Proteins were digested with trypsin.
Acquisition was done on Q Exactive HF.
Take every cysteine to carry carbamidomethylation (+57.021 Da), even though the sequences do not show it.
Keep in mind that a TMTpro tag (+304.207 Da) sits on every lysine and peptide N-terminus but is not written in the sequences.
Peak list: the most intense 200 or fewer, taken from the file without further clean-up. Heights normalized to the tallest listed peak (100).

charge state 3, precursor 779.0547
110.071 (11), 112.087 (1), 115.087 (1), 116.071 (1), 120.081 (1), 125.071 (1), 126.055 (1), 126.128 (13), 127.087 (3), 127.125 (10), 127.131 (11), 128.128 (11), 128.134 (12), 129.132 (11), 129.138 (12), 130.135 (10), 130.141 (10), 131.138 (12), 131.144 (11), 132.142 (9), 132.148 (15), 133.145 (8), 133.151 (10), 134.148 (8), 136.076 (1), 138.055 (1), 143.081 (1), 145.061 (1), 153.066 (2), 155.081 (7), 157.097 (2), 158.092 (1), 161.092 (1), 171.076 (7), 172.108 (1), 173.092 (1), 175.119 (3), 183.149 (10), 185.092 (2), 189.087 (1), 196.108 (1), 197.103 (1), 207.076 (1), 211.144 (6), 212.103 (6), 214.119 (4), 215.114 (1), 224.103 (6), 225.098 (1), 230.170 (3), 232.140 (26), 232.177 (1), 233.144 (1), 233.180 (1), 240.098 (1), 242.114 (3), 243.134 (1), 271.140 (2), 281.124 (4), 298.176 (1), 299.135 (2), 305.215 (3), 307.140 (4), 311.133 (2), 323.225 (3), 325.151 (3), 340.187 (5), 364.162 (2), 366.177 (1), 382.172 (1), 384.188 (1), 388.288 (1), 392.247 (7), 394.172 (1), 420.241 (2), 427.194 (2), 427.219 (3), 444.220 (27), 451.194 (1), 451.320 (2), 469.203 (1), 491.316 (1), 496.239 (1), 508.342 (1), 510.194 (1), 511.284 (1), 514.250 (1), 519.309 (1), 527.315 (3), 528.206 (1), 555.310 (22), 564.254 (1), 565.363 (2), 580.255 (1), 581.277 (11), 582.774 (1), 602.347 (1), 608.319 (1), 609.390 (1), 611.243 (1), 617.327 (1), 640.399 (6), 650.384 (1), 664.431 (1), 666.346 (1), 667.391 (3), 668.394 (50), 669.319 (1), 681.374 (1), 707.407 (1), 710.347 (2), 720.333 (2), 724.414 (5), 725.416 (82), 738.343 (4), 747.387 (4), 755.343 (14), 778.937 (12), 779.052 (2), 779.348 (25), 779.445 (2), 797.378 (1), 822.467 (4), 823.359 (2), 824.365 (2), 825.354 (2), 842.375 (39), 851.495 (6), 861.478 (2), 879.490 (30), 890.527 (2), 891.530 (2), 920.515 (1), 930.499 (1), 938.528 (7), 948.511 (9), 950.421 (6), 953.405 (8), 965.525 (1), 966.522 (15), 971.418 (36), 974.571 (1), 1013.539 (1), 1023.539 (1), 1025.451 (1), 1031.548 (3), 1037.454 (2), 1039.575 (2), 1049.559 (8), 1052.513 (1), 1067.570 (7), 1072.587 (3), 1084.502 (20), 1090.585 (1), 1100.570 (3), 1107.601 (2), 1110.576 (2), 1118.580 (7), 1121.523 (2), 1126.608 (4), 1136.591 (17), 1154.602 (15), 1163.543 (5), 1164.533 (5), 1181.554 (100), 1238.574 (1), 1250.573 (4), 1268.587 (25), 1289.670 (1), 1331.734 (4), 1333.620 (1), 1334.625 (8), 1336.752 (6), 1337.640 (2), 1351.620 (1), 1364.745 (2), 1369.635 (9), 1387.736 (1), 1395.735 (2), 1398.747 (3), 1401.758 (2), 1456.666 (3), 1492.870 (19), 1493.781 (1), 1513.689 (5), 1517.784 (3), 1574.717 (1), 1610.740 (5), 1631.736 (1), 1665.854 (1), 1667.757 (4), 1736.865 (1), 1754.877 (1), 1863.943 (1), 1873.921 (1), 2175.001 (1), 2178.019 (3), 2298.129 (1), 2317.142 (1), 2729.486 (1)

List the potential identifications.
{"SYLGPGSTSPLESSSHPN[Deamidated]GR": 0.98}

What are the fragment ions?
| m/z | ion |
|---|---|
| 110.071 | immonium H |
| 112.087 | immonium R-NH3 |
| 126.128 | reporter ion |
| 127.087 | internal-GP-CO |
| 127.125 | reporter ion |
| 127.131 | reporter ion |
| 128.128 | reporter ion |
| 128.134 | reporter ion |
| 129.132 | reporter ion |
| 129.138 | reporter ion |
| 130.135 | reporter ion |
| 130.141 | reporter ion |
| 131.138 | reporter ion |
| 131.144 | reporter ion |
| 132.142 | reporter ion |
| 132.148 | reporter ion |
| 133.145 | reporter ion |
| 133.151 | reporter ion |
| 134.148 | reporter ion |
| 136.076 | immonium Y |
| 145.061 | internal-GS |
| 155.081 | internal-GP |
| 157.097 | internal-SP-CO |
| 158.092 | y1-NH3 |
| 161.092 | internal-ST-CO |
| 171.076 | internal-ST-H2O |
| 175.119 | y1 |
| 183.149 | internal-PL-CO |
| 185.092 | internal-SP |
| 189.087 | internal-ST |
| 197.103 | internal-SH-CO |
| 211.144 | internal-PL |
| 212.103 | internal-GPG |
| 215.114 | y2-NH3 |
| 224.103 | internal-PGS-H2O |
| 225.098 | internal-SH |
| 232.140 | y2 |
| 233.144 | y2 iso1 |
| 242.114 | internal-PGS |
| 243.134 | internal-LE |
| 298.176 | internal-SPL |
| 299.135 | internal-GPGS |
| 305.215 | tag ion |
| 340.187 | internal-PLE |
| 392.247 | b1 |
| 427.194 | y4-NH3 |
| 427.219 | internal-SPLE |
| 444.220 | y4 |
| 514.250 | internal-PLESS |
| 527.315 | a2 |
| 555.310 | b2 |
| 564.254 | y5-NH3 |
| 581.277 | y5 |
| 640.399 | a3 |
| 650.384 | b3-H2O |
| 668.394 | b3 |
| 707.407 | b4-H2O |
| 725.416 | b4 |
| 755.343 | y7 |
| 779.052 | p+++ |
| 822.467 | b5 |
| 825.354 | y8-NH3 |
| 842.375 | y8 |
| 851.495 | a6 |
| 861.478 | b6-H2O |
| 879.490 | b6 |
| 938.528 | a7 |
| 948.511 | b7-H2O |
| 953.405 | y9-H2O |
| 966.522 | b7 |
| 971.418 | y9 |
| 1039.575 | a8 |
| 1049.559 | b8-H2O |
| 1052.513 | b18++ |
| 1067.570 | b8 |
| 1084.502 | y10 |
| 1126.608 | a9 |
| 1136.591 | b9-H2O |
| 1154.602 | b9 |
| 1163.543 | y11-H2O |
| 1181.554 | y11 |
| 1250.573 | y12-H2O |
| 1268.587 | y12 |
| 1336.752 | a11 |
| 1351.620 | y13-H2O |
| 1364.745 | b11 |
| 1369.635 | y13 |
| 1456.666 | y14 |
| 1493.781 | b12 |
| 1513.689 | y15 |
| 1610.740 | y16 |
| 1667.757 | y17 |
| 1736.865 | b15-H2O |
| 1754.877 | b15 |
| 1873.921 | b16-H2O |